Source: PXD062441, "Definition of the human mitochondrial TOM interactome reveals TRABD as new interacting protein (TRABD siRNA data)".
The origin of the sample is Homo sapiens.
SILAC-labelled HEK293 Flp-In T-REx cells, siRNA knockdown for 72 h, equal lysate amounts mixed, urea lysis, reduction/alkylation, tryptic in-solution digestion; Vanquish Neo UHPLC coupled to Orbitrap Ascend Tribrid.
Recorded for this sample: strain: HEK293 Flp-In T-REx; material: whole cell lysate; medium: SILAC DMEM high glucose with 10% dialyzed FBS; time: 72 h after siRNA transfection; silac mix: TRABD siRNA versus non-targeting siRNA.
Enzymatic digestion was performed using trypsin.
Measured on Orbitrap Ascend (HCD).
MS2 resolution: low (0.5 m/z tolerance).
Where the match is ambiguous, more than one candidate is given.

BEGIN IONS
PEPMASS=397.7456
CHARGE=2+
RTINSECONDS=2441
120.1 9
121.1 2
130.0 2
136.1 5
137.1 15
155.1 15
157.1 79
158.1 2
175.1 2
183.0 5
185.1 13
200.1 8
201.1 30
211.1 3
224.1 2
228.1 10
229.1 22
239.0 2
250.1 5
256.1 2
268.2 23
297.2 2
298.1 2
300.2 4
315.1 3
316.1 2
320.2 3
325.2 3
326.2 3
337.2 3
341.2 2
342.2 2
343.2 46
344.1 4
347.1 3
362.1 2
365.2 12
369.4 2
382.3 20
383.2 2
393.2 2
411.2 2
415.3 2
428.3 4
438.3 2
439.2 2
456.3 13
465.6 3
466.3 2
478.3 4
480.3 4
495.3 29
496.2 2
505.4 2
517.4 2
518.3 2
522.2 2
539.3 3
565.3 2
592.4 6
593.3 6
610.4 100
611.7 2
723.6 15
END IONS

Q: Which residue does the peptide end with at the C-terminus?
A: K = lysine.

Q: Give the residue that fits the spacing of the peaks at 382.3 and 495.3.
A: The interval measures 113.0 and matches leucine or isoleucine (L/I), residue mass 113.1.

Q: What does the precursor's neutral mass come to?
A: It comes to 793.477 Da, via (m/z − 1.00728) × 2.

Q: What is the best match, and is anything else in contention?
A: ALDLNLK(+8.01)
Confidence: 95%
Close rivals: ALDINIK(+8.01) 5%
Mass alone cannot separate the I and L versions.

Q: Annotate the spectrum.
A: y5 at 610.4, a2 at 157.1, y4 at 495.3, y2 at 268.2, y3 at 382.3, y6 at 723.6, y1 at 155.1, y1-H2O at 137.1, b2 at 185.1, y3-NH3 at 365.2, y5-H2O at 592.4, b3 at 300.2, y4-NH3 at 478.3, y3 isotope at 383.2, y4 isotope at 496.2

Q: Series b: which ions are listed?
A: b2 and b3.

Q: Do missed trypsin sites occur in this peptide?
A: No missed cleavages.